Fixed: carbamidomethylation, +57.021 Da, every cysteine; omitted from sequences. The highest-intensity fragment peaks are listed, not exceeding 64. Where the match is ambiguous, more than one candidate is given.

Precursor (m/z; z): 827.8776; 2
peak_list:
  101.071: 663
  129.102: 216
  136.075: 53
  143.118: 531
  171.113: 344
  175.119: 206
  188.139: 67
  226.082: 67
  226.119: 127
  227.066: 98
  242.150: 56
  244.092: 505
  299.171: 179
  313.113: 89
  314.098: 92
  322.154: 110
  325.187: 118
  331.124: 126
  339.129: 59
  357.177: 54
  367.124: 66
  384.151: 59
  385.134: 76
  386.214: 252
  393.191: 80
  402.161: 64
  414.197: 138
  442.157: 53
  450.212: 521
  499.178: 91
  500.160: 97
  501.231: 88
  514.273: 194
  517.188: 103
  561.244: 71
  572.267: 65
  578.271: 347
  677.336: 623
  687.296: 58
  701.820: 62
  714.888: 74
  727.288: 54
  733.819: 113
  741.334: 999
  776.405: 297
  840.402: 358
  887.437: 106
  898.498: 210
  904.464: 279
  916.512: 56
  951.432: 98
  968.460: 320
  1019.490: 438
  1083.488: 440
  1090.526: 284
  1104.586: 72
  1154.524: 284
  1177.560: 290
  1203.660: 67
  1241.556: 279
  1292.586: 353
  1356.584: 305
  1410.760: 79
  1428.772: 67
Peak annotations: y1 (175.119), y2 (322.154), y3 (393.191), y4 (450.212), y5 (578.271), y6 (741.334), y7 (840.402), y8 (968.460), y9 (1083.488), y10 (1154.524), y11 (1241.556), y12 (1356.584), b2 (171.113), b3 (299.171), b4 (414.197), b5 (501.231), b6 (572.267), b7 (687.296), y4-CH4SO (386.214), y5-CH4SO (514.273), y5-NH3 (561.244), y6-CH4SO (677.336), y7-CH4SO (776.405), y8-CH4SO (904.464), y8-NH3 (951.432), y9-CH4SO (1019.490), y10-CH4SO (1090.526), y11-CH4SO (1177.560), y12-CH4SO (1292.586), y13-H2O 2+ (733.819), a2 (143.118), int. LQ (242.150), int. QD (244.092), int. QDS-H2O (313.113), int. QDS (331.124), int. LQD (357.177), int. QDSA (402.161), imm(Q) (101.071), imm(Y) (136.075)
Leading candidate: GLQDSADQVYQGAM(ox)R, 99%
Molecular formula: C67H107N21O26S | Calculated mass: 1653.7417 Da | Matched intensity: 83% | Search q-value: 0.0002 | Neutral mass: 1653.741 Da | Residues whose order the peaks leave open: G1-L2

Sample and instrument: Proteins were proteolysed with trypsin. Acquired on Q Exactive HF-X.